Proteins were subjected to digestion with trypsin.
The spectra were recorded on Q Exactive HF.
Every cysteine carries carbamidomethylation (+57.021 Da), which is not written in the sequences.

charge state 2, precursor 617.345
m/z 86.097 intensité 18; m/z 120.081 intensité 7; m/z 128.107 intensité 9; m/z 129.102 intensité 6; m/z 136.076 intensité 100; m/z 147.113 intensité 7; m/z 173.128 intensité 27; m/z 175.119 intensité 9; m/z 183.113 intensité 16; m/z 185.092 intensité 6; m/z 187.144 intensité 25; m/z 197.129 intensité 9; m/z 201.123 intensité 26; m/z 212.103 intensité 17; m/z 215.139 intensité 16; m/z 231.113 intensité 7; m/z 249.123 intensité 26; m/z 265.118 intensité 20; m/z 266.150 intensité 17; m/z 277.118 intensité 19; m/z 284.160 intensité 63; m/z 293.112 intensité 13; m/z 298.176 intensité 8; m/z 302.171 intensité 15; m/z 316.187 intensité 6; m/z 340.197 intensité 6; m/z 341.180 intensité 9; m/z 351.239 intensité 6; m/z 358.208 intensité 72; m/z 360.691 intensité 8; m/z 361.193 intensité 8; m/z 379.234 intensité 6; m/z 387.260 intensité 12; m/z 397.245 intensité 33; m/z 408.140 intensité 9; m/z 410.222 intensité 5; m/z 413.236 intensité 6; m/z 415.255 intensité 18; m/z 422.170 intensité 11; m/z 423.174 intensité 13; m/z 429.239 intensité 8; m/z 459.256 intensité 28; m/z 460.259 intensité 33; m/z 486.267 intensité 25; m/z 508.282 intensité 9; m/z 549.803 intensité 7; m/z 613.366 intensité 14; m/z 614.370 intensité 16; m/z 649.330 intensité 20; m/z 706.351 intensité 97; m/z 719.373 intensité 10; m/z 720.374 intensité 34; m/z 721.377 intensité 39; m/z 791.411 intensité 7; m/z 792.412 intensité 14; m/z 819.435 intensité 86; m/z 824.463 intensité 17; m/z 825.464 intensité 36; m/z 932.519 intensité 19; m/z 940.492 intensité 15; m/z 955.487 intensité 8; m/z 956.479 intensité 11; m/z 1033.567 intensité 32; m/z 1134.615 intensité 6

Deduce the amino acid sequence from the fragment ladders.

Precursor (2+) at m/z 617.345: neutral mass 1232.675 Da.

y ladder, read from the C-terminal end, beginning with water plus a proton (19.018):
y1 147.113: +128.095 = K
y3 358.208: +211.095 = a gap (could be N + P, in either order)
y ion 486.267: +128.059 = a gap (could be Q, or A + G, in either order)
y ion 649.330: +163.063 = Y
y ion 706.351: +57.021 = G
y ion 819.435: +113.084 = L/I
y ion 932.519: +113.084 = L/I
y ion 1033.567: +101.048 = T
y ion 1134.615: +101.048 = T
MH+ - last y ion: 99.07 = V

b ions: N-terminus first, starting mass one proton (1.007):
b2 201.123: +200.116 = a gap (could be L/I + S, or T + V, in either order)
b3 302.171: +101.048 = T
b4 415.255: +113.084 = L/I

The steps fix VTTLLGY[128.059 Da][211.095 Da]K, where a mass stands for residues that they leave open. L = Leu or Ile.

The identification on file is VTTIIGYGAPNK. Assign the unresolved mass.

GA weighs 128.059, for the gap of 128.059.
PN weighs 211.096, for the gap of 211.095.
Calculated mass 1232.676 Da; observed 1232.675 Da.

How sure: firm
Fragment annotation: y1 +K 147.113 | y3 +PN 358.208 | y5 +GA 486.267 | y6 +Y 649.330 | y7 +G 706.351 | y8 +I 819.435 | y8^2 410.222 | y9 +I 932.519 | y10 +T 1033.567 | y11 +T 1134.615 | b2 +VT 201.123 | b3 +T 302.171 | b4 +I 415.255 | y1-H2O 129.102 | y3-H2O 340.197 | y3-NH3 341.180 | y10-H2O^2 508.282 | b2-H2O 183.113 | b3-H2O 284.160 | b4-H2O 397.245 | a2 173.128 | a4 387.260 | TI-CO internal 187.144 | TI-H2O internal 197.129 | PN internal 212.103 | TI internal 215.139 | TTI-H2O internal 298.176 | TTI internal 316.187 | L/I immonium 86.097 | Y immonium 136.076